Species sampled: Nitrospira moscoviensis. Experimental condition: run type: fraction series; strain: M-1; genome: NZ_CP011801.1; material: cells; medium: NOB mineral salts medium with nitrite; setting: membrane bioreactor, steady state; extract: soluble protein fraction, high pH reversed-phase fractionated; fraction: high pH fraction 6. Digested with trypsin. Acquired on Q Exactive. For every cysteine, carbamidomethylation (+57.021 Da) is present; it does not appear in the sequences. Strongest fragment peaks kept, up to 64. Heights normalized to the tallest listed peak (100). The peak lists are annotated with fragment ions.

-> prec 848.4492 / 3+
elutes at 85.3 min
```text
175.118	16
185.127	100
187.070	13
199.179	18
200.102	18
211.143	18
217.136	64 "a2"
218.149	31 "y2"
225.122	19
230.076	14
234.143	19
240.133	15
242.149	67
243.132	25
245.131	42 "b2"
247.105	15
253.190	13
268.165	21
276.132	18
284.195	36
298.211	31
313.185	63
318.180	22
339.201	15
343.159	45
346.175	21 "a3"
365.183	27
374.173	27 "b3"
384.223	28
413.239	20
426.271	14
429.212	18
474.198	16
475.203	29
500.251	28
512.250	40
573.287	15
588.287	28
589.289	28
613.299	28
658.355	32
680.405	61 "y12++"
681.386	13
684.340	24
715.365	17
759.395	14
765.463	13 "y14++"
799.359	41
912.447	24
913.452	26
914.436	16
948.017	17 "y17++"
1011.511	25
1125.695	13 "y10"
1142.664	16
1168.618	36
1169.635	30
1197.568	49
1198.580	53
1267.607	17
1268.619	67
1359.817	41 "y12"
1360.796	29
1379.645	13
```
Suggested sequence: MLEFQSYDGIPHLLRPVITDAK
Conf.: 90%
Modifications: none; Calculated monoisotopic mass: 2542.3254 Da; Precursor mass error: +0.2 ppm; Bond coverage: 7 of 21; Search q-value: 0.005; Protein match: DNA translocase FtsK 2 (ftsK, A0A0K2G7I9); Taxon: Nitrospira moscoviensis
Probable second peptide in the scan: IALQAGEVIDATFMSK/2 at m/z 847.44, with b2 185.127, y2 234.143, b3 298.211, y3 365.183, b4 426.271, y4 512.250, y5 613.299, y6 684.340, y7 799.359, y8 912.447, y9 1011.511, y12 1268.619